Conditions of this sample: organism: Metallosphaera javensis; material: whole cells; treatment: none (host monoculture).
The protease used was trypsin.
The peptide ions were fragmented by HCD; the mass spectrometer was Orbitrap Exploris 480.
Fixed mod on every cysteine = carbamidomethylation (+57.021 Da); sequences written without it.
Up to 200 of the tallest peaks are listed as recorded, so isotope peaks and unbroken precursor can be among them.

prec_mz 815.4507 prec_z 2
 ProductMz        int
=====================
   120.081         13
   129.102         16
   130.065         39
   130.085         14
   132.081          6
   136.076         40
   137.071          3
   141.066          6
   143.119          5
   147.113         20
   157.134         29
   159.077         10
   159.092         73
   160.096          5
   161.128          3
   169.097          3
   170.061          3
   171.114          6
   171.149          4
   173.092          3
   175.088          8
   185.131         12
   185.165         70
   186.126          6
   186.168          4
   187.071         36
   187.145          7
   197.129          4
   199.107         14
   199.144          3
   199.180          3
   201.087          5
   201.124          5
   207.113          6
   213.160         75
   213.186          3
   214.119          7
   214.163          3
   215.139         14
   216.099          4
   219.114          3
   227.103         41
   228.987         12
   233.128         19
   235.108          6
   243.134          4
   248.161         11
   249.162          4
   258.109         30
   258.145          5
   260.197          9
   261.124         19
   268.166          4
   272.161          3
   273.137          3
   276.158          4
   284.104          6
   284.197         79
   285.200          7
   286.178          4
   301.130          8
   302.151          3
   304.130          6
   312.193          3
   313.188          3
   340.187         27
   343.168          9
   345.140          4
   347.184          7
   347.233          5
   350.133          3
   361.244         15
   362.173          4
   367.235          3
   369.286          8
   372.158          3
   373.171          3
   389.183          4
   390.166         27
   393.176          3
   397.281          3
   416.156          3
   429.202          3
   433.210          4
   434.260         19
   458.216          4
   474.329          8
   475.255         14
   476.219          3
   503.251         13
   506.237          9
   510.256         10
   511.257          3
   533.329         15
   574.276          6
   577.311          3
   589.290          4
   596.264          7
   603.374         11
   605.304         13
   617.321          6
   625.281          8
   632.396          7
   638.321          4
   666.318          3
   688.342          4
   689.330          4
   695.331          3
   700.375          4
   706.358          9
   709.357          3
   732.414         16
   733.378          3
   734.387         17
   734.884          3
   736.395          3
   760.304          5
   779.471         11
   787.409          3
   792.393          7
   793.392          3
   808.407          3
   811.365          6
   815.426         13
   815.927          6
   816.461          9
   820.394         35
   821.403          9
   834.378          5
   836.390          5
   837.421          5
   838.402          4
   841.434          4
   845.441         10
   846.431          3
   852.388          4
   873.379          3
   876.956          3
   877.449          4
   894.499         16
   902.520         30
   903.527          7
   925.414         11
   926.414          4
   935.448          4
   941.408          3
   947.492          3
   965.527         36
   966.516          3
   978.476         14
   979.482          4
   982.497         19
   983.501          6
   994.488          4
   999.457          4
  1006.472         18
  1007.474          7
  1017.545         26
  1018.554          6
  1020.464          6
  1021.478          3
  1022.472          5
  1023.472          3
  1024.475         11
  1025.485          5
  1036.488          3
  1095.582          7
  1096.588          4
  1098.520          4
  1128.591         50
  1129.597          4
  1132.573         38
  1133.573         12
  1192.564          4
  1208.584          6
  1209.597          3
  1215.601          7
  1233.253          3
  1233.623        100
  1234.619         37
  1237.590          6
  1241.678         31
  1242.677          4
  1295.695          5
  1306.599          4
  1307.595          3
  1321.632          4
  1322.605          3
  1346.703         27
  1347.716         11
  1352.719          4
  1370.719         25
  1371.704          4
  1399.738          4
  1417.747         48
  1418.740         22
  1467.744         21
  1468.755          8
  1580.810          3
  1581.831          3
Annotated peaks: nothing assigned
Candidate peptides: no peptide assigned
Precursor neutral mass: 1628.887 Da